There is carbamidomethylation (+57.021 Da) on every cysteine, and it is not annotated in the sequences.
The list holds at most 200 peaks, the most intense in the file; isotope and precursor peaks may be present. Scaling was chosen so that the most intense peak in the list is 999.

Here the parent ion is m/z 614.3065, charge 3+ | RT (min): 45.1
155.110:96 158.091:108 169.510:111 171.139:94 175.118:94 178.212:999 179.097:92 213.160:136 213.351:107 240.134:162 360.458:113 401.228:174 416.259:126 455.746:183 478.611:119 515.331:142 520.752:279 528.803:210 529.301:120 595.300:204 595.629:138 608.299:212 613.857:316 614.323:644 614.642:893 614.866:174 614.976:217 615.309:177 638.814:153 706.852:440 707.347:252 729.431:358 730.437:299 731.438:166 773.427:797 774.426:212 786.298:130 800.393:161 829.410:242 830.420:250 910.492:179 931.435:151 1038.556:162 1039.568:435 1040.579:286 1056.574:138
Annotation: 175.118 = y1 | 416.259 = y4 | 515.331 = y5 | 773.427 = y8 | 910.492 = y9 | 455.746 = y9^2 | 706.852 = y13^2 | 931.435 = b6 | 158.091 = y1-NH3 | 401.228 = a2 | 608.299 = precursor-H2O^3 | 707.347 = y13^2 iso1 | 774.426 = y8 iso1
Top hit: K[GG]WHMAYHGSNVAAVR
Confidence: fairly confident
Formula: C81H121N27O21S | Precursor mass error: +1.4 ppm | Bonds covered: 6 of 14 | Taxon: Homo sapiens | Residues the ladder does not order: K1-W2, H3-Y6, G8-N10, A12-V14

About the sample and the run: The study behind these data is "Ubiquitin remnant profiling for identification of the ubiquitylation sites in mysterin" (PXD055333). Taxon: Homo sapiens. The sample: strain: HEK293T; material: cells; genotype: mysterin RZ finger mutant (H4509A) overexpression; extract: K-ε-GG ubiquitin remnant peptide enrichment. Enzyme used for proteolysis: trypsin. Instrument: Orbitrap Fusion Lumos (fragmentation by HCD).